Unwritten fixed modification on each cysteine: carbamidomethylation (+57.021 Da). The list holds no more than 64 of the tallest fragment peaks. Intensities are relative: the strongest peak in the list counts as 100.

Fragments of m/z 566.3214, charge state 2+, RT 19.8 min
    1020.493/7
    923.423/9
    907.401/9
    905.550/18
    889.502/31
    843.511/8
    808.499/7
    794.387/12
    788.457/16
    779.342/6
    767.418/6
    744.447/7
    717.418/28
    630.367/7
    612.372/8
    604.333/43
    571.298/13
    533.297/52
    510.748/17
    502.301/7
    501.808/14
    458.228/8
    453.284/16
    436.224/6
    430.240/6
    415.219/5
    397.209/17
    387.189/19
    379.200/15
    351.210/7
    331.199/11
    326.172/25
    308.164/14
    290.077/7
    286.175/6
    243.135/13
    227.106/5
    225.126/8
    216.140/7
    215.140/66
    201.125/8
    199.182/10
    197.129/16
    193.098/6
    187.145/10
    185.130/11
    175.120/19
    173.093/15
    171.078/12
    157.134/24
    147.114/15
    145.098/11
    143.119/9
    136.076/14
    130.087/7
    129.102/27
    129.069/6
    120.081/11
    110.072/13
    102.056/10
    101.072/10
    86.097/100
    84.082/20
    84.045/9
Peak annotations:
- y1 +R, 175.120
- y6, 717.418
- y7 +A, 788.457
- y8 +T, 889.502
- b2 +EL, 243.135
- b4 +TA, 415.219
- b2-H2O, 225.126
- b3-H2O, 326.172
- b4-H2O, 397.209
- a1, 102.056
- a2, 215.140
- int LTA, 286.175
- imm. E-H2O, 84.045
- imm. L/I, 86.097
- imm. F, 120.081
Rank 1: ELTAAARPFR
Conf.: toss-up, 55%

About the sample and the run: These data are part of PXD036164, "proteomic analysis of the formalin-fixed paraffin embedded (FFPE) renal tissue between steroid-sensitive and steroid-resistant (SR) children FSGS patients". Origin (species): Homo sapiens. Conditions of this sample: material: kidney biopsy, formalin-fixed paraffin-embedded; clinical group: focal segmental glomerulosclerosis (children). The protease used was trypsin. Precursors were fragmented using HCD; instrument: Q Exactive HF.